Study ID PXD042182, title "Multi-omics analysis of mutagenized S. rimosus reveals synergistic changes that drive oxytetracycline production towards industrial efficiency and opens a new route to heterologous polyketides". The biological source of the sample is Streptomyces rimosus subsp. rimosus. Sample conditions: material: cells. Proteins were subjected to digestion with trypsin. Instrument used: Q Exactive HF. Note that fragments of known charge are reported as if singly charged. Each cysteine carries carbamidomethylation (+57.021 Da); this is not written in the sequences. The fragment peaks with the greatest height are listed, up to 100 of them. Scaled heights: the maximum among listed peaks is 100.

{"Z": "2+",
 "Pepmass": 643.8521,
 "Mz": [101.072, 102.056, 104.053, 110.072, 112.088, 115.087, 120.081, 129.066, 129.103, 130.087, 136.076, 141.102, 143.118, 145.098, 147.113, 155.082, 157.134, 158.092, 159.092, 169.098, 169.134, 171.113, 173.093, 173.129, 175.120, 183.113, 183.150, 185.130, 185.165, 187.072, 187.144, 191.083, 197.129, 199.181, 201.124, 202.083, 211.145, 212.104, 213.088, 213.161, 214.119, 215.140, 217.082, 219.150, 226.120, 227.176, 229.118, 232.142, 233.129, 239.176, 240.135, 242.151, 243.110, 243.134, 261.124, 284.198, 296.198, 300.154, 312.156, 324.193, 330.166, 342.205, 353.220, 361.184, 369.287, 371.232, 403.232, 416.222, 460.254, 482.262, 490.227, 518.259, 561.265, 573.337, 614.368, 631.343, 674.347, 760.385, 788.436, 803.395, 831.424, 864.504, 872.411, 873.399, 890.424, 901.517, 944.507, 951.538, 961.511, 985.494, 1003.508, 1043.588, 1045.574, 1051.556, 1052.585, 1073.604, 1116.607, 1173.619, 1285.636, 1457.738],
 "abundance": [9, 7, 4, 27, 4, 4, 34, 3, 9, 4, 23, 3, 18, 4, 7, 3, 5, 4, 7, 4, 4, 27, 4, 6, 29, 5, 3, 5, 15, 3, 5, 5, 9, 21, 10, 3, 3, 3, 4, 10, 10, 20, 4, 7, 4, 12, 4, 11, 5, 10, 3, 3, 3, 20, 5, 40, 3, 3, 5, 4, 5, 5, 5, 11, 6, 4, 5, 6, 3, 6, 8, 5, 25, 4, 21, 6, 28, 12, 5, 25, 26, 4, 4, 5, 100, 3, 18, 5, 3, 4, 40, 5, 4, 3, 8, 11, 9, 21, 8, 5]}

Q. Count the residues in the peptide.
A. 12 residues long.

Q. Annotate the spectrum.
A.
- imm(E), 102.056
- imm(R-NH3), 112.088
- a2, 143.118
- internal LA-CO, 157.134
- y1-NH3, 158.092
- b2, 171.113
- internal LS-CO, 173.129
- y1, 175.120
- internal LS-H2O, 183.113
- internal LA, 185.130
- internal EG, 187.072
- internal LL-CO, 199.181
- internal LS, 201.124
- internal EL-CO, 215.140
- internal SE, 217.082
- internal LL, 227.176
- y2, 232.142
- internal EL, 243.134
- b3, 284.198
- internal LSE-H2O, 312.156
- internal LSE, 330.166
- y3, 361.184
- internal GLLS, 371.232
- y4, 490.227
- y5, 561.265
- y6, 674.347
- y7, 803.395
- y8-H2O, 872.411
- y8-NH3, 873.399
- y8, 890.424
- y9-H2O, 985.494
- y9, 1003.508
- y11, 1173.619

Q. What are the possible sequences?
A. IGLLSELAEEGR (0.99)

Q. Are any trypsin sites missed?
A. No missed sites.

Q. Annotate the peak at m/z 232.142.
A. mz=232.142; ion=y2; description=the last 2 residues (GR), charge 1+

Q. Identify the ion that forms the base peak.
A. m/z 890.424 is labelled y8, which refers to the last 8 residues (SELAEEGR), charge 1+.

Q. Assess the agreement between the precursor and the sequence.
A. The calculated m/z is 643.8512, so the error is +1.4 ppm.